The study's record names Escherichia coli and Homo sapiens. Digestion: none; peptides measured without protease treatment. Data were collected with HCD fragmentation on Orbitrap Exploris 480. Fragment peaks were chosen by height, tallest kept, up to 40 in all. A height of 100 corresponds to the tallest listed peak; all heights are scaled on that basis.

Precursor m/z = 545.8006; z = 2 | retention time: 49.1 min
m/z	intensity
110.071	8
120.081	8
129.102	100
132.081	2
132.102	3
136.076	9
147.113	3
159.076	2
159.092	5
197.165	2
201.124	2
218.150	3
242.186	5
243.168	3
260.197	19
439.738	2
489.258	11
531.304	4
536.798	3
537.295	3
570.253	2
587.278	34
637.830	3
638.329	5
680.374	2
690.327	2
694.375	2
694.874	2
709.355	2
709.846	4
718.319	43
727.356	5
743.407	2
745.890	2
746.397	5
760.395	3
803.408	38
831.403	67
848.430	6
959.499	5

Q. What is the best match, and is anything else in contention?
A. RSEVDMLKI (secure)

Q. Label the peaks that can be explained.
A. 831.403 [b7]; 718.319 [b6]; 803.408 [a7]; 587.278 [b5]; 260.197 [y2]; 242.186 [y2-H2O]; 959.499 [b8]; 537.295 [precursor-H2O++ 13C]; 243.168 [y2-NH3]; 536.798 [precursor-H2O++]; 132.102 [y1]; 690.327 [a6]; 570.253 [b5-NH3]

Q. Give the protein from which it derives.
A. Annexin A2 (ANXA2, P07355, Homo sapiens), residues 295 to 303; it is shared, with other genes numbering 1.

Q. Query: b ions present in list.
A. b5, b6, b7 and b8.